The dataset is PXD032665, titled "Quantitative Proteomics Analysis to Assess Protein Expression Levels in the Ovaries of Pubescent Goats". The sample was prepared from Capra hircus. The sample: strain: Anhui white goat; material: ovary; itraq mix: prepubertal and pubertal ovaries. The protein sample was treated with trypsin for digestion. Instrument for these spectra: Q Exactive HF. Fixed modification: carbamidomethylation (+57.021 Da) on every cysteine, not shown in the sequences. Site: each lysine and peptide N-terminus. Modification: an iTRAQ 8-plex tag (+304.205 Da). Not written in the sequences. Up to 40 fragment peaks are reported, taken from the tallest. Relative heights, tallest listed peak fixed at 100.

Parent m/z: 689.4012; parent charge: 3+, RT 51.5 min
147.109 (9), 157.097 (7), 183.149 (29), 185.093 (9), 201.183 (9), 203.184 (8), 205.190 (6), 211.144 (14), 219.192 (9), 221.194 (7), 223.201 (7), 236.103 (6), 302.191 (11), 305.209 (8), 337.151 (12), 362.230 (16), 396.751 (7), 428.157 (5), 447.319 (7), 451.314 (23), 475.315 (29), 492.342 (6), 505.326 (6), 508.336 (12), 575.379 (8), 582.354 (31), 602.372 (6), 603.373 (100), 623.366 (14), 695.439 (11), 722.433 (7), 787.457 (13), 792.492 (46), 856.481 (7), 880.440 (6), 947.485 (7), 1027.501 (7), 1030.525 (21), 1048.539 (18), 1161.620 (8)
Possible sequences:
1. GLQPSCTIIPLMK (confidence 99%)
Chemical formula: C78[13C]14H160N22[15N]2O24S2; Bond coverage: 11 of 12; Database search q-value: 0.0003; Measured neutral mass: 2065.182 Da
Assigned peaks: 157.097 int. PS-CO, 183.149 int. IP-CO, 185.093 int. PS, 211.144 int. IP, 305.209 intact tag, 362.230 b1, 396.751 y4++, 447.319 a2, 451.314 y1, 475.315 b2, 575.379 a3, 582.354 y2, 603.373 b3, 695.439 y3, 787.457 b5, 792.492 y4, 947.485 b6, 1030.525 b7-H2O, 1048.539 b7, 1161.620 b8